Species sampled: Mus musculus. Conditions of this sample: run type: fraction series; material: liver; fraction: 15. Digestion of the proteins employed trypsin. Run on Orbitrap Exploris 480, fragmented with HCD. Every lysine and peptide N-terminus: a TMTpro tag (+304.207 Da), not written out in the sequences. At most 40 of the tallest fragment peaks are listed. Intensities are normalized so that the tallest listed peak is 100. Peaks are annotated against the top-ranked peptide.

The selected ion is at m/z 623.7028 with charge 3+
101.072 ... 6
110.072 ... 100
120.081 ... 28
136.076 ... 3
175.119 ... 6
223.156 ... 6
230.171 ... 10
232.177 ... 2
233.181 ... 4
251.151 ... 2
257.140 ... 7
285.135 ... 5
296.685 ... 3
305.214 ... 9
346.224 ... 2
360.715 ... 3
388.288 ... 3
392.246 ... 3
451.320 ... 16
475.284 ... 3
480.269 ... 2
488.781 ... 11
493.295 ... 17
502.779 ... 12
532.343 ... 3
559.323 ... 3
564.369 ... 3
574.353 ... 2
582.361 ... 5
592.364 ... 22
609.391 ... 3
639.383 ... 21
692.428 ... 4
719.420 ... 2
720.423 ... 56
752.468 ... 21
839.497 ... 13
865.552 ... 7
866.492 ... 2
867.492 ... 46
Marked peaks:
451.320,y1
582.361,y2
639.383,y3
752.468,y4
865.552,y5
392.246,b1
493.295,b2
592.364,b3
720.423,b4
867.492,b5
502.779,b6^2
559.323,b7^2
475.284,b2-18
574.353,b3-18
564.369,a3
692.428,a4
839.497,a5
223.156,int. HI-28
251.151,int. HI
257.140,int. FH-28
285.135,int. FH
101.072,immonium Q
110.072,immonium H
120.081,immonium F
305.214,intact tag
Peptide call: STVQFHILGMK, 99%
Modified residues: only the fixed ones | Elemental formula: C73[13C]14H143N17[15N]4O21S | Monoisotopic mass: 1868.0839 Da | Matched intensity: 88% | Backbone bonds with an ion: 10 of 10 | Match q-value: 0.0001 | Observed mass: 1868.087 Da | Stretches of unproven order: none